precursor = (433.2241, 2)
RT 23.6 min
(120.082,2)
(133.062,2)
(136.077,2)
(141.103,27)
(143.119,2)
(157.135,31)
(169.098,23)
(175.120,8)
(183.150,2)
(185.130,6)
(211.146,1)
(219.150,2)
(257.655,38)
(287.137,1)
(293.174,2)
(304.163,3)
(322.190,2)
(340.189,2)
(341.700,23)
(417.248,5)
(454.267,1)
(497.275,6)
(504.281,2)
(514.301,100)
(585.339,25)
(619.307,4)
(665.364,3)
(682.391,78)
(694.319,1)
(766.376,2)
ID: VFDVTER (good)
PTMs: none; Precursor error: -0.6 ppm; Backbone bonds with an ion: 5 of 6; From protein: NAD-dependent protein deacetylase sirtuin-7 (SIRT7, Q9NRC8); Organism: Homo sapiens; Neutral mass: 864.434 Da; Stretches of unproven order: V4-T5
Matched peaks:
175.120  y1
619.307  y5
304.163  y2
120.082  F immonium
766.376  y6
219.150  a2
504.281  y4
287.137  y2-NH3
Another precursor seems to contribute: ALPAPIER [z=2] - b2 185.130, y3 417.248, y4 514.301, y5 585.339, y6 682.391

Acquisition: Sample species: Homo sapiens. The study seeks proteins that interact with EZH2 in the multiple myeloma cell line RPMI8226. Cells transfected with HA-tagged EZH2 were immunoprecipitated with an anti-HA antibody, the precipitate separated by SDS-PAGE, and stained bands analysed by LC-MS/MS; the two runs appear to be search results for bands containing EZH2 and AP2alpha. Experimental condition: strain: RPMI8226; material: myeloma cell line immunoprecipitate; genotype: transfected with HA-EZH2 plasmid; treatment: anti-HA immunoprecipitation (bait HA-EZH2); extract: anti-HA immunoprecipitate, SDS-PAGE gel band, trypsin digest. Proteins were subjected to digestion with trypsin. Fragment spectra were generated by HCD and measured on LTQ Orbitrap.